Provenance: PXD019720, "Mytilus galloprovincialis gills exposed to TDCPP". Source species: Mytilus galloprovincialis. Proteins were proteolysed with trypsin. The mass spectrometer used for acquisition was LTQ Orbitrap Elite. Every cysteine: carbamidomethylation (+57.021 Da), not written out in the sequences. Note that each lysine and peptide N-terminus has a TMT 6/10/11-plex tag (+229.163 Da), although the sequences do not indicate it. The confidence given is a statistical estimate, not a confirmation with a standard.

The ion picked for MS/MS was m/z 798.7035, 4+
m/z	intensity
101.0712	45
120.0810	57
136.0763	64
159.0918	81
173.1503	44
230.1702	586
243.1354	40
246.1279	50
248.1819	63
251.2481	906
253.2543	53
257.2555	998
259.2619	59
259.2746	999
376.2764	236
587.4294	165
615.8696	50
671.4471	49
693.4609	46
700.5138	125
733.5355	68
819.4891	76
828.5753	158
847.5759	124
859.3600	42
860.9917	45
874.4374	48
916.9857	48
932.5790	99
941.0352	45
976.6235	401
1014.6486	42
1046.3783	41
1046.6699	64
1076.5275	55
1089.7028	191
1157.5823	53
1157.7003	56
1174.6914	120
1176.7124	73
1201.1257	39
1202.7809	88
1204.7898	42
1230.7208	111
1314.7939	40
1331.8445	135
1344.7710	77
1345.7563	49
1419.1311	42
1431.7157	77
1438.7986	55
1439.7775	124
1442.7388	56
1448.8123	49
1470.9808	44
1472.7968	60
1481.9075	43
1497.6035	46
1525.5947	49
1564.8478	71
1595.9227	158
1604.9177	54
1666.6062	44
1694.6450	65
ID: KIQWTDNQDCIELIENKK - 0.99
Modified residues: only the fixed ones
Elemental formula: C130[13C]16H239N31[15N]4O41S
Bond coverage: 15 of 17
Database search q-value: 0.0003
From protein: Myosin VI (MGAL_10B023042, A0A8B6H0Z6)
Location: 507-524
Species: Mytilus galloprovincialis
Marked peaks: 101.0712 = Imm-Q, 159.0918 = Imm-W, 230.1702 = cleaved tag, 376.2764 = y1, 587.4294 = b1, 615.8696 = b6++, 700.5138 = b2, 733.5355 = y2, 828.5753 = b3, 847.5759 = y3, 874.4374 = b10++, 976.6235 = y4, 1014.6486 = b4, 1089.7028 = y5, 1202.7809 = y6, 1230.7208 = b6, 1314.7939 = y7-NH3, 1331.8445 = y7, 1344.7710 = b7, 1604.9177 = y9